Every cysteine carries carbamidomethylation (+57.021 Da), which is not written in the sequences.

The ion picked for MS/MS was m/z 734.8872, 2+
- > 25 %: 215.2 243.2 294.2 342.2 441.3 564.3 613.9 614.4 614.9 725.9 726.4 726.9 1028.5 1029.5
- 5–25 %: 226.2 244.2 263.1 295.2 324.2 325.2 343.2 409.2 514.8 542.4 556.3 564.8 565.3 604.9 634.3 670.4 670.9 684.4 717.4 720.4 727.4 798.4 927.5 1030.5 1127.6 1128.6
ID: EIVVTENKFDFK
Match confidence: confident, 99%
Molecular formula: C68H105N15O21
Share of listed intensity explained: 65%
Cleavages seen: 10 of 11
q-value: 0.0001
Species: Saccharomyces cerevisiae
Measured neutral mass: 1467.760 Da
Residues the ladder does not order: F11-K12
Interpreted peaks: 294.2 (y2), 409.2 (y3), 556.3 (y4), 684.4 (y5), 798.4 (y6), 927.5 (y7), 1028.5 (y8), 514.8 (y8(2+)), 1127.6 (y9), 564.3 (y9(2+)), 613.9 (y10(2+)), 670.4 (y11(2+)), 243.2 (b2), 342.2 (b3), 441.3 (b4), 542.4 (b5), 604.9 (y10-H2O(2+)), 226.2 (b2-NH3), 324.2 (b3-H2O), 215.2 (a2), 725.9 (precursor-H2O(2+)), 1029.5 (y8 13C)

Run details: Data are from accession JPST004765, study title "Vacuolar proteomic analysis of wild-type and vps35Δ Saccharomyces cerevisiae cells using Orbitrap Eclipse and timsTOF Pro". This one is from Saccharomyces cerevisiae. Sample conditions: strain: BY4741; material: isolated vacuoles; genotype: vps35 deletion; time: stationary phase. Digestion: trypsin. Expect fragment mass errors of up to 0.5 m/z.